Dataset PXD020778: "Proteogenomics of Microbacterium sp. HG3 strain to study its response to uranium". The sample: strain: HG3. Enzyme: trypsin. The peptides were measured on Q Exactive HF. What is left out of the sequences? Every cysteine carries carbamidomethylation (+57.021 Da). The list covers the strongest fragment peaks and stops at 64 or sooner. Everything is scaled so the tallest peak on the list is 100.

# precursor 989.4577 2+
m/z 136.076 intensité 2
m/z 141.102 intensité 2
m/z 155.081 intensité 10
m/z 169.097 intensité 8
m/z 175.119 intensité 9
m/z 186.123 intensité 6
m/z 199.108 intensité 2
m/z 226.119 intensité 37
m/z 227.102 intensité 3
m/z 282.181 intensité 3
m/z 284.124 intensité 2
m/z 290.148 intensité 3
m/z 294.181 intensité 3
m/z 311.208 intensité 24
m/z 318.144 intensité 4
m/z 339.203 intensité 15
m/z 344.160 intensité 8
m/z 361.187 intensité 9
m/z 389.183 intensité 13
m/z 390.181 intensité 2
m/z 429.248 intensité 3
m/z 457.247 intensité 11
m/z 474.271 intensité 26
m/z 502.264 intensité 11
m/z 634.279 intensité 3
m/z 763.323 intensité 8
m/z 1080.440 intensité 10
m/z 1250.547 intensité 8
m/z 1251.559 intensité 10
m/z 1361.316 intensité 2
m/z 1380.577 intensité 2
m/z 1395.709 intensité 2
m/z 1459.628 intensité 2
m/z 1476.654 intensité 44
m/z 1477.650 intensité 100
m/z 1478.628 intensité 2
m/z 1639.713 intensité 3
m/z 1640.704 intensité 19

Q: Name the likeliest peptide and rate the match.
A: GPALYPEGITTDESQEDR
Confidence: 0.99

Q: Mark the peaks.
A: imm. Y at 136.076 | b2 at 155.081 | y1 at 175.119 | b3 at 226.119 | PAL internal at 282.181 | PEG internal at 284.124 | y2 at 290.148 | a4 at 311.208 | b4 at 339.203 | a5 at 474.271 | b5 at 502.264 | y5 at 634.279 | y6 at 763.323 | y9 at 1080.440 | y11 at 1250.547 | y11 iso1 at 1251.559 | y13-NH3 at 1459.628 | y13 at 1476.654 | y14 at 1639.713